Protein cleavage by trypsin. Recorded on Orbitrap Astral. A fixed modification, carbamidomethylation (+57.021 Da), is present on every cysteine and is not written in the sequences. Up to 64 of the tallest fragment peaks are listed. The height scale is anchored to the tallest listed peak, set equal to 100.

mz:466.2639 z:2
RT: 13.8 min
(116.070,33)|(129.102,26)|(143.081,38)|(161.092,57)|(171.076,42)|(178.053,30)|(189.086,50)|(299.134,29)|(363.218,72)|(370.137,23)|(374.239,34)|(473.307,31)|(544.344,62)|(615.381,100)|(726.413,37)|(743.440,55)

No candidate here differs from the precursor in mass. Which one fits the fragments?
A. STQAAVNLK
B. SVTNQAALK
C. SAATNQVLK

Answer: A, STQAAVNLK. b and y ions with a match: 6 for A, 0 for B and 0 for C.

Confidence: 99%
Peak labels: 129.102 is y1-H2O | 143.081 is internal-AA | 161.092 is a2 | 171.076 is b2-H2O | 189.086 is b2 | 299.134 is b3-H2O | 374.239 is y3 | 473.307 is y4 | 544.344 is y5 | 615.381 is y6 | 726.413 is y7-NH3 | 743.440 is y7